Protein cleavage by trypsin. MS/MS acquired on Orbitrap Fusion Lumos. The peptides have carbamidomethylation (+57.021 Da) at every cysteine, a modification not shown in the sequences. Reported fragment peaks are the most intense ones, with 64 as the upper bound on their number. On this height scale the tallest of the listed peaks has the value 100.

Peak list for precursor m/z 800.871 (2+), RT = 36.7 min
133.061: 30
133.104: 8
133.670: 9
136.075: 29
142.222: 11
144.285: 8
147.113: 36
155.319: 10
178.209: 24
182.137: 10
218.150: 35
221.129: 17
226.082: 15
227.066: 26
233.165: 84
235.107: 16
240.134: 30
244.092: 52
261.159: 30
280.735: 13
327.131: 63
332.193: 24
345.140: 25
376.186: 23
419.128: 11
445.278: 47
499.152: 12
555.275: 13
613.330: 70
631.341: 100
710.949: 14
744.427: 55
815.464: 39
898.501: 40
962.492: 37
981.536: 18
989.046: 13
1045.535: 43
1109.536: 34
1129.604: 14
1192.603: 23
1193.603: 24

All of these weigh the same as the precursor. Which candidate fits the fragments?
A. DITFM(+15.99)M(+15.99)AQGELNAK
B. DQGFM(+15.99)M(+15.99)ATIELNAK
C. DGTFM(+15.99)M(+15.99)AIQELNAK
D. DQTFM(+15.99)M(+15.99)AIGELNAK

Option D, DQTFM(+15.99)M(+15.99)AIGELNAK. b and y ions matched to peaks: 5 for A, 5 for B, 5 for C and 12 for D.

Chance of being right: 99%
What each peak is:
y6	631.341
y6-18	613.330
b3-18	327.131
y7	744.427
b2	244.092
y4	445.278
y10-64	1045.535
y9-64	898.501
y8	815.464
y9	962.492
y1	147.113
y2	218.150
y10	1109.536
b2-17	227.066
b3	345.140
y3	332.193
y11-64 13C	1193.603
y11-64	1192.603
b2-18	226.082
y10(2+)	555.275